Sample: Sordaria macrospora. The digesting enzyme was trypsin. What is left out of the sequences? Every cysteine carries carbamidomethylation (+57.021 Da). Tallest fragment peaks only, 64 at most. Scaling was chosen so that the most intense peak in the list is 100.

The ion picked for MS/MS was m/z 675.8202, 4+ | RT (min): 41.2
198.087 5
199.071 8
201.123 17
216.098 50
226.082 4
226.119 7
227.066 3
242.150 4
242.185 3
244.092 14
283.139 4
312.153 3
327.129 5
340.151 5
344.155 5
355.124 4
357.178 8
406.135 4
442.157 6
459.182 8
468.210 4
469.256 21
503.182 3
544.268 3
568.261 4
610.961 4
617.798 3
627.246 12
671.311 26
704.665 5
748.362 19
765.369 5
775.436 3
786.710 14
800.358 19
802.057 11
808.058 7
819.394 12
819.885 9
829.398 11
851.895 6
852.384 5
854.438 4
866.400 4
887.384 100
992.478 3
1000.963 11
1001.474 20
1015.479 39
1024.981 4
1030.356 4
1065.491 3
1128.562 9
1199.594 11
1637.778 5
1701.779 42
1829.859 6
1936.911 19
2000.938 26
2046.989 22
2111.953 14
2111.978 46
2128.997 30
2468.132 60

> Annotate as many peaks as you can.
198.09 -> b2-H2O, 199.07 -> b2-NH3, 216.10 -> b2, 242.15 -> IQ internal, 242.19 -> LK internal, 244.09 -> QD internal, 327.13 -> b3-NH3, 344.16 -> b3, 357.18 -> QDI internal, 442.16 -> b4-NH3, 459.18 -> b4, 469.26 -> y3, 503.18 -> PM(ox)EE internal, 671.31 -> y5, 800.36 -> y6, 887.38 -> y7, 1000.96 -> y17++, 1015.48 -> y8, 1128.56 -> y9, 1199.59 -> y10, 1637.78 -> y14-CH4SO, 1701.78 -> y14, 1829.86 -> y15, 2000.94 -> y17, 2111.98 -> y18-NH3, 2129.00 -> y18, 2468.13 -> y21-NH3

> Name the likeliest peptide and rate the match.
SQQDIQGNKPM(ox)EEALKSESDFFR
Est. probability: 0.99